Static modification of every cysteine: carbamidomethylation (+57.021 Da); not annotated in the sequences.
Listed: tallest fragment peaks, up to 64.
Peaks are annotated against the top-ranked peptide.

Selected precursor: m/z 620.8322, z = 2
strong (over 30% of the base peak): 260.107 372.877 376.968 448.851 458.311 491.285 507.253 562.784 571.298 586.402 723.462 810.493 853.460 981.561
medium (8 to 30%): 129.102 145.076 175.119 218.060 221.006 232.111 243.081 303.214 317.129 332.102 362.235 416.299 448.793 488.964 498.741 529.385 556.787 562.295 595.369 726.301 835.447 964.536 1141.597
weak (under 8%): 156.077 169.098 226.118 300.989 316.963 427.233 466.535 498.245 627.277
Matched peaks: 129.102 y1-H2O, 218.060 internal CG, 232.111 a2, 260.107 b2, 303.214 y2, 317.129 b3, 332.102 internal CGN, 362.235 y6++, 416.299 y3, 491.285 y9++, 529.385 y4, 562.295 y10-H2O++, 562.784 y10-NH3++, 571.298 y10++, 586.402 y5, 723.462 y6, 810.493 y7, 964.536 y9-NH3, 981.561 y9, 1141.597 y10
Possible sequences:
1. VCGNSHGLIRK, probability 99%
Modifications: only the fixed ones; Error: -0.6 ppm; Matched intensity: 55%; Bond coverage: 9 of 10; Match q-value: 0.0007; Stretches of unproven order: R10-K11

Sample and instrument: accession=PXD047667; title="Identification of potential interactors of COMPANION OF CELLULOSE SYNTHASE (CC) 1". Sample from Arabidopsis thaliana. Sample details: material: seedlings; time: 10 days growth; medium: liquid half-strength Murashige and Skoog with 1% sucrose; extract: microsomal fraction, anti-GFP immunoprecipitation. The proteins were cleaved with trypsin. Data were collected with HCD fragmentation on Q Exactive HF.